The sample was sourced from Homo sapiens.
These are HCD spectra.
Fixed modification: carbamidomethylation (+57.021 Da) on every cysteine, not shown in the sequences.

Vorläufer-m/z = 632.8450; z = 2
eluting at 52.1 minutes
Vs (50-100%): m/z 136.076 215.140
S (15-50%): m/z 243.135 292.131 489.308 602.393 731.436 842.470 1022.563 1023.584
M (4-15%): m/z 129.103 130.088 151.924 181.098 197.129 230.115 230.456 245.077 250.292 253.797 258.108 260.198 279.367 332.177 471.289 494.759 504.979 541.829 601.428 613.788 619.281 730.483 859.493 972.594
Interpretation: EIYQELTQLK (firm)
Formula: C57H93N13O19; Calculated monoisotopic mass: 1263.6711 Da; Share of listed intensity explained: 75%; Bonds covered: 6 of 9; Neutral mass: 1263.675 Da
Ions assigned:
m/z 260.198: y2
m/z 489.308: y4
m/z 602.393: y5
m/z 731.436: y6
m/z 859.493: y7
m/z 1022.563: y8
m/z 243.135: b2
m/z 129.103: y1-H2O
m/z 130.088: y1-NH3
m/z 471.289: y4-H2O
m/z 842.470: y7-NH3
m/z 215.140: a2
m/z 230.115: TQ internal
m/z 258.108: QE internal
m/z 292.131: YQ internal
m/z 136.076: imm Y